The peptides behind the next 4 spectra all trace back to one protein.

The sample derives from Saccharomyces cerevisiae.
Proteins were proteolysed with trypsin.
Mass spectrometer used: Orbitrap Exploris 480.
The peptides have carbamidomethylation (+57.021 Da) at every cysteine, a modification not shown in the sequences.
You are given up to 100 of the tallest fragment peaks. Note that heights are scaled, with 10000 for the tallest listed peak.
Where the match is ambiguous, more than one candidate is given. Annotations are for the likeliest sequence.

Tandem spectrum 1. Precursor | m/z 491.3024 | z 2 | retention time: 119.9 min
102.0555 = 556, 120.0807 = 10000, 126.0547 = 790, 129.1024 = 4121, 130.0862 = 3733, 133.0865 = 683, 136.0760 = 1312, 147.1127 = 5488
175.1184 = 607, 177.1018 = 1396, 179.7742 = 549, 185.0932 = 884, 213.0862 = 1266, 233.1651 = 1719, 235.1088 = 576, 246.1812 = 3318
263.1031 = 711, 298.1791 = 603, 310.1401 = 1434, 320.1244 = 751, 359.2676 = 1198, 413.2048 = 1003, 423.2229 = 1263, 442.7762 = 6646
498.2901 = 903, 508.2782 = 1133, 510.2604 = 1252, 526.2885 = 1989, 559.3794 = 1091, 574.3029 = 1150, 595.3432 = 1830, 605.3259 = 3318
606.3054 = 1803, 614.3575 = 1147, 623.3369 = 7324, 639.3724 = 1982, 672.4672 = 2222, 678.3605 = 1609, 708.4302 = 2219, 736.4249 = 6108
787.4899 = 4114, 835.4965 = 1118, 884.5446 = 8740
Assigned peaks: 884.5446 is y8, 623.3369 is b6, 442.7762 is y8^2, 736.4249 is b7, 147.1127 is y1, 129.1024 is y1-H2O, 787.4899 is y7, 130.0862 is y1-NH3, 246.1812 is y2, 605.3259 is b6-H2O, 672.4672 is y6, 708.4302 is a7, 526.2885 is internal PDLSL, 639.3724 is internal PDLSLI, 595.3432 is a6, 310.1401 is b3, 177.1018 is b2-H2O, 213.0862 is internal PD, 423.2229 is b4, 510.2604 is b5, 359.2676 is y3, 835.4965 is b8, 559.3794 is y5, 413.2048 is internal PDLS, 185.0932 is internal PD-CO
Call: PPDLSLIVK, firm, 99%

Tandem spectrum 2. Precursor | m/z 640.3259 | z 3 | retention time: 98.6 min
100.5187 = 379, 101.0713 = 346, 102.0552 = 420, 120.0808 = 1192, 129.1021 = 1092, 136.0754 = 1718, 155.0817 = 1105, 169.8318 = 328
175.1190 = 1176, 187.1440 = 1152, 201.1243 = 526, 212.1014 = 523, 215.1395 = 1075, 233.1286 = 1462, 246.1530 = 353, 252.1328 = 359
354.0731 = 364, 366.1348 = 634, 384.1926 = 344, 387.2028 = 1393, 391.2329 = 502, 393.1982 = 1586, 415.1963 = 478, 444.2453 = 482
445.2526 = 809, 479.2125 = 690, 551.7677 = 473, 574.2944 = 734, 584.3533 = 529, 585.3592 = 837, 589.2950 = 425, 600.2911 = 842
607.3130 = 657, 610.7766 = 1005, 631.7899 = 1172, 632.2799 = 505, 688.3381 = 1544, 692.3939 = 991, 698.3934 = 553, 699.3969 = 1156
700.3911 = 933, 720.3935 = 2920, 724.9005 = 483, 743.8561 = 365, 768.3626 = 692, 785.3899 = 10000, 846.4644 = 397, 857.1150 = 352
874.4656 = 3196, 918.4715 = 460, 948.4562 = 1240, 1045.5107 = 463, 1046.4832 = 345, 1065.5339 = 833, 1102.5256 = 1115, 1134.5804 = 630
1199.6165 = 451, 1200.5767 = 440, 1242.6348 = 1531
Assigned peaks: 785.3899 is y7, 874.4656 is b8, 720.3935 is b6, 136.0754 is Y immonium, 393.1982 is y7^2, 688.3381 is y6, 948.4562 is y8, 175.1190 is y1, 1102.5256 is y10, 155.0817 is internal PG, 692.3939 is a6, 600.2911 is y11^2, 445.2526 is y4, 574.2944 is y5, 768.3626 is y7-NH3, 479.2125 is internal LSDY, 607.3130 is b5, 1134.5804 is b10, 201.1243 is internal LS, 212.1014 is internal PN, 444.2453 is b4, 415.1963 is internal PGPY, 551.7677 is y10^2, 1045.5107 is y9, 589.2950 is b5-H2O, 102.0552 is E immonium, 252.1328 is internal PGP, 246.1530 is y2, 101.0713 is Q immonium, 384.1926 is y7-H2O^2
Call: KLSDYIPGPYPNEQAAR, firm, 99%

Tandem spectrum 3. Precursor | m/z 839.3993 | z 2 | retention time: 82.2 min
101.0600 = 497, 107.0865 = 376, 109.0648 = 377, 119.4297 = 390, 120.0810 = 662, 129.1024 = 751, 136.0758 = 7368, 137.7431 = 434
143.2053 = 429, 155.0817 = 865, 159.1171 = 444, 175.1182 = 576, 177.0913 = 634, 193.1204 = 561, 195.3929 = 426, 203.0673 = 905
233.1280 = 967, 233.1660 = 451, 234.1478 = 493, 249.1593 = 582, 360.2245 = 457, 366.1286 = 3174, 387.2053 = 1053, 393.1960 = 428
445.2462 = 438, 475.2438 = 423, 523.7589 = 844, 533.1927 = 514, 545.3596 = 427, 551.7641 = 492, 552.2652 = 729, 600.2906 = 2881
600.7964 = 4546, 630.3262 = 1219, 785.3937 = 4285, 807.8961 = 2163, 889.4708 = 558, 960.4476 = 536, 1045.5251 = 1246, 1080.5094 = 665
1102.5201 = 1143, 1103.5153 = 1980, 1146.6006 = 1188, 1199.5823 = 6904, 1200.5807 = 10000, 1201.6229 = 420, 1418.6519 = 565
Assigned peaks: 1200.5807 is y11 iso1, 136.0758 is Y immonium, 1199.5823 is y11, 785.3937 is y7, 366.1286 is b3, 600.2906 is y11^2, 1102.5201 is y10, 203.0673 is b2, 155.0817 is internal PG, 175.1182 is y1, 551.7641 is y10^2, 445.2462 is y4, 393.1960 is y7^2
Call: SDYIPGPYPNEQAAR, firm, 99%

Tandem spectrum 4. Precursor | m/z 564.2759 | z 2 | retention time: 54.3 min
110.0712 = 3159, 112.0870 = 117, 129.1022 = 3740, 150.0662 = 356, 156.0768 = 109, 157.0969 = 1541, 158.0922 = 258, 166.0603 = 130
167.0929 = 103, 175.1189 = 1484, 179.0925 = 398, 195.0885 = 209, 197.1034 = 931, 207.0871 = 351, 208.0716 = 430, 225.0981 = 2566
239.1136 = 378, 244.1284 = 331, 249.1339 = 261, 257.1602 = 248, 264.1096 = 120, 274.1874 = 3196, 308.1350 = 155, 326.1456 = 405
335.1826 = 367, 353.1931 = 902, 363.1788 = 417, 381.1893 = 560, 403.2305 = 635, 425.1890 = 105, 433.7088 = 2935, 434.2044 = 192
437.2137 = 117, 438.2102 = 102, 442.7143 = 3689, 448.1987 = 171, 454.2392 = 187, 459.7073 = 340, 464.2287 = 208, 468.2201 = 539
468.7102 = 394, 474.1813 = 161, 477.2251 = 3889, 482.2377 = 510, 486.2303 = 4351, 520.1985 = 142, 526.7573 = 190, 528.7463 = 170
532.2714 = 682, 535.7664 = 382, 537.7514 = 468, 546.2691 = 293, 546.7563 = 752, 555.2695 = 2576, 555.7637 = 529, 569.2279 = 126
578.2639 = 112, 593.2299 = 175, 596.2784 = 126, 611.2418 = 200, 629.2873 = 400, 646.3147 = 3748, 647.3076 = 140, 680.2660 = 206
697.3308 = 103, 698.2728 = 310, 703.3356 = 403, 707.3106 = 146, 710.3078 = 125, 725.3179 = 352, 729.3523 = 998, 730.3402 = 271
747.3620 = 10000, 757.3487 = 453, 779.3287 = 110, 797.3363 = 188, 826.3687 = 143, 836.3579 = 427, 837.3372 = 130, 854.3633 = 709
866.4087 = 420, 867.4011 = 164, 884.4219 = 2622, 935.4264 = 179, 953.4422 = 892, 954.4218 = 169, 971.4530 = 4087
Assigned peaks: 747.3620 is y6, 486.2303 is y8^2, 971.4530 is y8, 646.3147 is y5, 129.1022 is a2, 442.7143 is y7^2, 274.1874 is y2, 110.0712 is H immonium, 433.7088 is y7-H2O^2, 884.4219 is y7, 555.2695 is precursor-H2O^2, 225.0981 is internal SH, 157.0969 is b2, 175.1189 is y1, 729.3523 is y6-H2O, 197.1034 is internal SH-CO, 353.1931 is a4, 854.3633 is b8, 532.2714 is y4, 403.2305 is y3, 381.1893 is b4, 555.7637 is precursor-NH3^2, 482.2377 is b5, 836.3579 is b8-H2O, 866.4087 is y7-H2O, 363.1788 is b4-H2O, 326.1456 is internal SHT, 629.2873 is y5-NH3, 468.7102 is b9-NH3^2, 535.7664 is y9^2, 239.1136 is internal HT, 725.3179 is b7, 207.0871 is internal SH-H2O, 244.1284 is b3, 730.3402 is y6-NH3, 158.0922 is y1-NH3, 257.1602 is y2-NH3, 464.2287 is b5-H2O, 434.2044 is y7-NH3^2, 526.7573 is y9-H2O^2, 454.2392 is a5, 935.4264 is b9-H2O, 954.4218 is y8-NH3, 867.4011 is y7-NH3, 474.1813 is internal TNEE, 308.1350 is internal SHT-H2O, 707.3106 is b7-H2O, 826.3687 is a8, 837.3372 is b8-NH3, 596.2784 is b6, 112.0870 is R-NH3 immonium, 578.2639 is b6-H2O, 697.3308 is a7
Call: GVSHTNEEVR, firm, 99%

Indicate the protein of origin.
Cytochrome c1, heme protein, mitochondrial (CYT1, P07143).

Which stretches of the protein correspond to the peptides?
GVSHTNEEVR (117-126), KLSDYIPGPYPNEQAAR (150-166), SDYIPGPYPNEQAAR (152-166), PPDLSLIVK (174-182).

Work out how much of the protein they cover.
36 of 309 residues covered (12%).